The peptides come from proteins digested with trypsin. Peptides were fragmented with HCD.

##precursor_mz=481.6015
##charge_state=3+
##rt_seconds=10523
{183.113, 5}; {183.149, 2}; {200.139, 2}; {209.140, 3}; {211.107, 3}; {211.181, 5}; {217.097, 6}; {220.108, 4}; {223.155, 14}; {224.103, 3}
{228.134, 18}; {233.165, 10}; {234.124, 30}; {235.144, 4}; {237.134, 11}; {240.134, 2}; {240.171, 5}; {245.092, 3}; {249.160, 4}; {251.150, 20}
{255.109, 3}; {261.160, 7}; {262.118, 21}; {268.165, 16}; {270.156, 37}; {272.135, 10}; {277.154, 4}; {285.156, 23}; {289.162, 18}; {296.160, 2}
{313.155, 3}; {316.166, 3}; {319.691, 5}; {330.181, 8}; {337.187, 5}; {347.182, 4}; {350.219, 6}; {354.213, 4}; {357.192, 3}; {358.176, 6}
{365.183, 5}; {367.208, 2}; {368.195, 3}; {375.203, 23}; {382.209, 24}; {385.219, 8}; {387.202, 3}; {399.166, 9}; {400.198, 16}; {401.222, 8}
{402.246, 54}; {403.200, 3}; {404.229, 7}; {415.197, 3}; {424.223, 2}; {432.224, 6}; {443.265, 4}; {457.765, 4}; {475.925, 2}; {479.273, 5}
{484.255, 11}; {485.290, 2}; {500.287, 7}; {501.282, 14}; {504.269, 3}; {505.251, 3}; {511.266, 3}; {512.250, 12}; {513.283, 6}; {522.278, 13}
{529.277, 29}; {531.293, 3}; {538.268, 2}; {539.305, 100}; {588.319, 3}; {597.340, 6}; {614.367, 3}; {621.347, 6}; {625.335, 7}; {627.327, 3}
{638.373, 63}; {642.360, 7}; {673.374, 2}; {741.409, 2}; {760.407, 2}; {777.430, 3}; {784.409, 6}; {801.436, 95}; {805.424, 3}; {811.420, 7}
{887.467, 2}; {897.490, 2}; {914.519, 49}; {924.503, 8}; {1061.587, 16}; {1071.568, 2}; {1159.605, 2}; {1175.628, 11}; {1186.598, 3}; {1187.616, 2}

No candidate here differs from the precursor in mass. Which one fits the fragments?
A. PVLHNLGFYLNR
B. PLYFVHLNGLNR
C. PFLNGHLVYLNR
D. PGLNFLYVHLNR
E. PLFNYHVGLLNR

PGLNFLYVHLNR (D).

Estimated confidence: high
Peak labels: internal-LN-CO (200.139), internal-VH-CO (209.140), internal-HL-CO (223.155), internal-LN (228.134), internal-FL-CO (233.165), internal-NF-CO (234.124), internal-VH (237.134), a3+ (240.171), internal-LY-CO (249.160), internal-HL (251.150), internal-FL (261.160), internal-NF (262.118), b3+ (268.165), y4++ (270.156), y2-NH3+ (272.135), internal-LY (277.154), internal-GLN (285.156), y2+ (289.162), y5++ (319.691), internal-VHL (350.219), a4+ (354.213), b4-NH3+ (365.183), internal-LNF (375.203), b4+ (382.209), y3-NH3+ (385.219), internal-YVH (400.198), y6++ (401.222), y3+ (402.246), internal-FLY (424.223), internal-GLNF (432.224), y7++ (457.765), precursor-NH3+++ (475.925), a5+ (501.282), b5-H2O+ (511.266), b5-NH3+ (512.250), internal-LYVH (513.283), y4-NH3+ (522.278), b5+ (529.277), y8++ (531.293), internal-NFLY (538.268), y4+ (539.305), y9++ (588.319), a6+ (614.367), y5-NH3+ (621.347), b6-NH3+ (625.335), y5+ (638.373), b6+ (642.360), y11++ (673.374), a7+ (777.430), y6-NH3+ (784.409), y6+ (801.436), b7+ (805.424), b8-NH3+ (887.467), y7-NH3+ (897.490), y7+ (914.519), y8+ (1061.587), y9+ (1175.628)